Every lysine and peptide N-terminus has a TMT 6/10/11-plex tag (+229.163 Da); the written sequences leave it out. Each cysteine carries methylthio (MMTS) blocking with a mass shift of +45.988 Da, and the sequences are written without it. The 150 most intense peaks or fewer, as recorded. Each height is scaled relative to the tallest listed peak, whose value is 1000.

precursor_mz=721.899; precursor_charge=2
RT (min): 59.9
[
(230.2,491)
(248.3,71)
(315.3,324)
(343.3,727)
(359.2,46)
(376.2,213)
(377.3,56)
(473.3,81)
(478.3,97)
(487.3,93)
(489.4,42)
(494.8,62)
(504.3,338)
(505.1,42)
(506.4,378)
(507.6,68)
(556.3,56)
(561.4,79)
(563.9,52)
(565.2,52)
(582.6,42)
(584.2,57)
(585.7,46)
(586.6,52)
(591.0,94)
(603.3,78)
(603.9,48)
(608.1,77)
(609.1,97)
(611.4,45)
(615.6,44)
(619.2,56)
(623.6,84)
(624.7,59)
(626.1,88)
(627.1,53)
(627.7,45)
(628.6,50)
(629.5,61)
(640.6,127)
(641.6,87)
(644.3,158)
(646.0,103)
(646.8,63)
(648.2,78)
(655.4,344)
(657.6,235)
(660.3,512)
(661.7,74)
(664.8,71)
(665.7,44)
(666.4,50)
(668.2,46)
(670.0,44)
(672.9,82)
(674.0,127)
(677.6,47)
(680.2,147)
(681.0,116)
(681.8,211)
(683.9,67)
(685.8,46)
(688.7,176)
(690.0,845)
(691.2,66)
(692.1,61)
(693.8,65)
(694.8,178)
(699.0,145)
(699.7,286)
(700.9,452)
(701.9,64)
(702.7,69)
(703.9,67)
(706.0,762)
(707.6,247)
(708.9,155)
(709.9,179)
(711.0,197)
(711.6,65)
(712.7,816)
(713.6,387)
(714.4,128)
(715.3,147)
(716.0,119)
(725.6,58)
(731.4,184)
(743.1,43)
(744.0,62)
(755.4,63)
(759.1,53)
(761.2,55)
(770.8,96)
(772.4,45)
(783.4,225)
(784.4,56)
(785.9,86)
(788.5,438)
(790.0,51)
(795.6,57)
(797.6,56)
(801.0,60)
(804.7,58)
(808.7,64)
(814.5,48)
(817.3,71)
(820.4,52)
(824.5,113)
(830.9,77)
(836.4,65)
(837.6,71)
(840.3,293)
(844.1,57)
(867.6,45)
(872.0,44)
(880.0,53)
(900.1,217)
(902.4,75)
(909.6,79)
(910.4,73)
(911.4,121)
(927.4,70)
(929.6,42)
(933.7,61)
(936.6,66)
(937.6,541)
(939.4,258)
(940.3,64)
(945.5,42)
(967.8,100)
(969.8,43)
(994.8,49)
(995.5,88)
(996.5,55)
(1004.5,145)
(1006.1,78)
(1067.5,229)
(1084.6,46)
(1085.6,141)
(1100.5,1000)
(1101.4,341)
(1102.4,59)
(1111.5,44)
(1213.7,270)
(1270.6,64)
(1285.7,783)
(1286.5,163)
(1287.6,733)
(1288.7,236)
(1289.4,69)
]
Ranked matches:
* IYCGAGVQK (confidence 0.99)
Modifications: only the fixed ones | Formula: C58[13C]8H109N13[15N]2O16S2 | Matched intensity: 34% | Cleavages seen: 8 of 8 | Source protein: Protein-L-isoaspartate O-methyltransferase domain-containing protein 1 (PCMTD1, Q96MG8) | Protein positions: 163-171 | Protein's organism: Homo sapiens | Residues whose order the peaks leave open: none
Peak assignments:
315.3,a1
343.3,b1
376.2,y1
377.3,y1 isotope
478.3,a2
487.3,y2-NH3
504.3,y2
505.1,y2 isotope
506.4,b2
603.3,y3
655.4,b3
660.3,y4
712.7,precursor-H2O 2+
731.4,y5
783.4,b5
784.4,b5 isotope
788.5,y6
840.3,b6
937.6,y7
939.4,b7
940.3,b7 isotope
1067.5,b8
1100.5,y8
1101.4,y8 isotope

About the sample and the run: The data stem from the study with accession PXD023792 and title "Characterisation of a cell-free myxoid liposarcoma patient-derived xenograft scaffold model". This one is from Homo sapiens. Experimental condition: material: decellularised tumour scaffold; clinical group: myxoid liposarcoma. Cleaved with trypsin. Setup: Orbitrap Fusion, CID. MS2 resolution: low (0.5 m/z tolerance).